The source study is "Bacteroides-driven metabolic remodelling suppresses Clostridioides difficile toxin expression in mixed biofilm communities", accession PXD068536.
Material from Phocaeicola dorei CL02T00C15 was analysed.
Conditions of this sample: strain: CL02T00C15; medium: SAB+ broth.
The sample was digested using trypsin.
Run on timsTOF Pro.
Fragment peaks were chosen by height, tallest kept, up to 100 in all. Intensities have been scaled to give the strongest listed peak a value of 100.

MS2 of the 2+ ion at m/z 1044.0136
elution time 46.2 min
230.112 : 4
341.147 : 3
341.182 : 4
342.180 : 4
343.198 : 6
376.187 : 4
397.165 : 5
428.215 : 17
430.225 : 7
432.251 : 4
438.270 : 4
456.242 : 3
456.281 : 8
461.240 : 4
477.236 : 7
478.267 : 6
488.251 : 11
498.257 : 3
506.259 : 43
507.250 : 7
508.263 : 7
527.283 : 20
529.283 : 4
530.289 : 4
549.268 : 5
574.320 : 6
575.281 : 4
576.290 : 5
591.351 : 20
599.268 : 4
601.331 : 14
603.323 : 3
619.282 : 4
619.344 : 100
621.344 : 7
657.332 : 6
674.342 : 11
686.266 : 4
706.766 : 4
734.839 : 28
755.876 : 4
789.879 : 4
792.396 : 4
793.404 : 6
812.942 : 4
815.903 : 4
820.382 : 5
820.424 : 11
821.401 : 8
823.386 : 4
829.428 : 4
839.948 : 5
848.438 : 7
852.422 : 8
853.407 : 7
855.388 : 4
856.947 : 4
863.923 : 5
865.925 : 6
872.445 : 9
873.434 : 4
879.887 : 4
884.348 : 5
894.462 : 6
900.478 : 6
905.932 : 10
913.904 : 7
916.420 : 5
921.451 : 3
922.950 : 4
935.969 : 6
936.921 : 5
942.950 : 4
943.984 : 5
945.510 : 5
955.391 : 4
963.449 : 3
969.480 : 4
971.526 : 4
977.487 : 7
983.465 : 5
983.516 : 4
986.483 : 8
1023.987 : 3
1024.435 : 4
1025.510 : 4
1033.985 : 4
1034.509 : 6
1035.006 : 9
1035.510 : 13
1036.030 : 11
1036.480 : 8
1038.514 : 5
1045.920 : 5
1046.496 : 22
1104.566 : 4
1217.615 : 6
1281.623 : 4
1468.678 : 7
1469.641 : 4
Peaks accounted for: 376.187 -> y4, 477.236 -> y5, 855.388 -> y9, 1468.678 -> y15, 734.839 -> y15++, 905.932 -> y19++, 506.259 -> b5, 619.344 -> b6, 1104.566 -> b11, 853.407 -> y18-H2O++, 488.251 -> b5-H2O, 601.331 -> b6-H2O, 829.428 -> b8-H2O, 478.267 -> a5, 591.351 -> a6, 1035.006 -> precursor-H2O++, 1035.510 -> precursor-NH3++, 230.112 -> internal SAA, 343.198 -> internal SAAI
Matches: {"LYSAAIPMGLSQYGSATDGGK": "good"}
Modifications: none; Elemental formula: C91H143N23O31S; Bonds covered: 7 of 20